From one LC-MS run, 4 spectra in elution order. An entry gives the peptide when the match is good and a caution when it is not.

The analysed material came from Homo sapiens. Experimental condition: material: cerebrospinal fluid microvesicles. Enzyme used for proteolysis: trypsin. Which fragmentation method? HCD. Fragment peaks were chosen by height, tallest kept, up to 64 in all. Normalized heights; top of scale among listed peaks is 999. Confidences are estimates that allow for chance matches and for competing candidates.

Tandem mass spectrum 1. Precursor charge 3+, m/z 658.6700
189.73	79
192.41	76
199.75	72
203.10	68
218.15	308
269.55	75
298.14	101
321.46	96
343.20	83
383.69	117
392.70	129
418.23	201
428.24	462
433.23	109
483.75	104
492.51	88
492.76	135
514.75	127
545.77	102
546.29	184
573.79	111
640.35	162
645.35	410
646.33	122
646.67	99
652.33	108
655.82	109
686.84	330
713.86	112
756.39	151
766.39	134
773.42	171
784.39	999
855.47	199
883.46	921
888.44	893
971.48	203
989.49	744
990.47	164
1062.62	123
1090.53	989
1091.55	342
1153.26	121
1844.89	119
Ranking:
1) (ac)-EGKQVGSGVTTDQVQAEAK (prob. 85%)
Theoretical neutral mass: 1972.9702 Da
Annotated peaks: y2+ at 218.15 | y4+ at 418.23 | y5+ at 546.29 | y6+ at 645.35 | y7+ at 773.42 | y8+ at 888.44 | y9+ at 989.49 | y10+ at 1090.53 | y10++ at 545.77 | y7-NH3+ at 756.39 | y9-H2O+ at 971.48 | y14-H2O++ at 686.84 | int TT at 203.10

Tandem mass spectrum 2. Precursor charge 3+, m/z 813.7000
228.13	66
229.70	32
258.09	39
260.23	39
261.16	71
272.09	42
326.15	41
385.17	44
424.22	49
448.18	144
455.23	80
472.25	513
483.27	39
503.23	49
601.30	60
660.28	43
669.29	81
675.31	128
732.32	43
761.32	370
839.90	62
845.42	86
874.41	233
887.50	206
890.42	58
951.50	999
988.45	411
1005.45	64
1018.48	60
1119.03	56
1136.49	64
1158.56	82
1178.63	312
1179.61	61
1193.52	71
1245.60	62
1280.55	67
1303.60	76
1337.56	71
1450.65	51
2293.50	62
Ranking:
1) (ac)-DSSLC(cam)KLC(cam)MGSGLNLC(cam)EPNNK (prob. 70%)
2) DSSLC(cam)K(ac)LC(cam)MGSGLNLC(cam)EPNNK (prob. 20%)
Positional isomers that this scan does not fully resolve.
Annotated peaks for the first candidate: y2+ at 261.16 | y4+ at 472.25 | y5+ at 601.30 | y6+ at 761.32 | y7+ at 874.41 | y8+ at 988.45 | y10+ at 1158.56 | y11+ at 1245.60 | b15++ at 839.90 | y4-NH3+ at 455.23 | int PNN at 326.15 | int SSLC(cam) at 448.18

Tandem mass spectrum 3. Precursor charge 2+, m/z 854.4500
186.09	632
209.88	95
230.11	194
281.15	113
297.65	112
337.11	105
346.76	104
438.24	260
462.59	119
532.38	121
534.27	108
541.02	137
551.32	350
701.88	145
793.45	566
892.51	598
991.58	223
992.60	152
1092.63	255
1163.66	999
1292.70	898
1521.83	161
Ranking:
1) GQTQEATVVLEIYQK as its M+1 isotope (prob. 90%)
Theoretical neutral mass: 1705.8887 Da
Annotated peaks: y3+ at 438.24 | y4+ at 551.32 | y6+ at 793.45 | y7+ at 892.51 | y8+ at 991.58 | y9+ at 1092.63 | y10+ at 1163.66 | y11+ at 1292.70 | y13+ at 1521.83 | b2+ at 186.09 | y12-H2O++ at 701.88 | int QT at 230.11

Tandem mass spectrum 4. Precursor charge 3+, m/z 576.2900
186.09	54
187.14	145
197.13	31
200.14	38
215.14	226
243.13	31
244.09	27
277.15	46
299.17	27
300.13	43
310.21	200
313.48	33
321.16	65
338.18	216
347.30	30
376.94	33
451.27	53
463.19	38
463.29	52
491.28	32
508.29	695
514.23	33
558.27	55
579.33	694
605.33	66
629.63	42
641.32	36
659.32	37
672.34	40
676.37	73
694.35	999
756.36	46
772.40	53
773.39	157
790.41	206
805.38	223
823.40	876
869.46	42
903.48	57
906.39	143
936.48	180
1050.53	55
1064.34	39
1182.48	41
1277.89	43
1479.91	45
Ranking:
1) LTIYNANIEDAGIYR as its M+1 isotope (prob. 90%)
Theoretical neutral mass: 1724.8733 Da
Annotated peaks: y2+ at 338.18 | y3+ at 451.27 | y4+ at 508.29 | y5+ at 579.33 | y6+ at 694.35 | y7+ at 823.40 | y8+ at 936.48 | y9+ at 1050.53 | y13++ at 756.36 | b2+ at 215.14 | b4+ at 491.28 | b5+ at 605.33 | b6+ at 676.37 | b7+ at 790.41 | b8+ at 903.48 | y2-NH3+ at 321.16 | y7-H2O+ at 805.38 | b2-H2O+ at 197.13 | b3-H2O+ at 310.21 | b7-H2O+ at 772.40 | b7-NH3+ at 773.39 | a2+ at 187.14 | int NA at 186.09 | int IE at 243.13 | int DAG at 244.09 | int IY at 277.15 | int ANI at 299.17 | int NAN at 300.13 | int YNAN at 463.19